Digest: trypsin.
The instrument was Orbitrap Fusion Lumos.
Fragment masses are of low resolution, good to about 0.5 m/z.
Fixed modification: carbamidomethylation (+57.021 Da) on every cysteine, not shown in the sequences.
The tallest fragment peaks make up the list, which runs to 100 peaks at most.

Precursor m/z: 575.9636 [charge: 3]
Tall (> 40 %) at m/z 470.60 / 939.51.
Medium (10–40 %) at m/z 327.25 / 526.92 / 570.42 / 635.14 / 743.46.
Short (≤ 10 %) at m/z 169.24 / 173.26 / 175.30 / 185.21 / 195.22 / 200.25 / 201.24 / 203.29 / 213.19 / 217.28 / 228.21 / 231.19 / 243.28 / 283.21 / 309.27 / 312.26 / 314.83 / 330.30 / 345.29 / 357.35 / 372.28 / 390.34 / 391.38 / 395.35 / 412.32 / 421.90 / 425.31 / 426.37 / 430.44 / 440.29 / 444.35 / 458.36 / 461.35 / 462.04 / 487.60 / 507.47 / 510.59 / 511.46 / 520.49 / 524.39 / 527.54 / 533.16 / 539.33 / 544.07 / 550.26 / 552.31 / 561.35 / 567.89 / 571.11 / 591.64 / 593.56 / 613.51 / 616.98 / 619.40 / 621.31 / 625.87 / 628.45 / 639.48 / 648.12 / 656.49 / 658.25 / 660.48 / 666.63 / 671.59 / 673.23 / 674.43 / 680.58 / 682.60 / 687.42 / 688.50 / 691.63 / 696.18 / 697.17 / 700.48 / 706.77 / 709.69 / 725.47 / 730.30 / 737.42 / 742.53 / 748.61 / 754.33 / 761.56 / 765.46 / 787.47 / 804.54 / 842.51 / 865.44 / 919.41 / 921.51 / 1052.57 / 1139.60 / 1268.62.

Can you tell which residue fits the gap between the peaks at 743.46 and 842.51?
With a residue mass of 99.07, valine (V) matches the gap of 99.05.

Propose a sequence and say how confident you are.
ETNLESIPVDTHSKR
Confidence in the match: 0.99

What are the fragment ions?
175.30 y1 | 213.19 b2-H2O | 231.19 b2 | 327.25 b3-H2O | 345.29 b3 | 390.34 y3 | 421.90 y7^2 | 440.29 b4-H2O | 470.60 y8^2 | 526.92 y9^2 | 625.87 y11-H2O^2 | 628.45 y5 | 635.14 y11^2 | 674.43 b6 | 691.63 y12^2 | 725.47 y6-H2O | 743.46 y6 | 748.61 y13^2 | 787.47 b7 | 842.51 y7 | 939.51 y8 | 1052.57 y9 | 1139.60 y10

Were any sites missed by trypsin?
Missed cleavage count: 1; located after K14.

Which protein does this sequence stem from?
Vimentin (VIM, A0A6J0UNM8), residues 424 to 438.

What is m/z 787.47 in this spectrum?
Ion b7 is the peak at m/z 787.47: the first 7 residues (ETNLESI), charge 1+.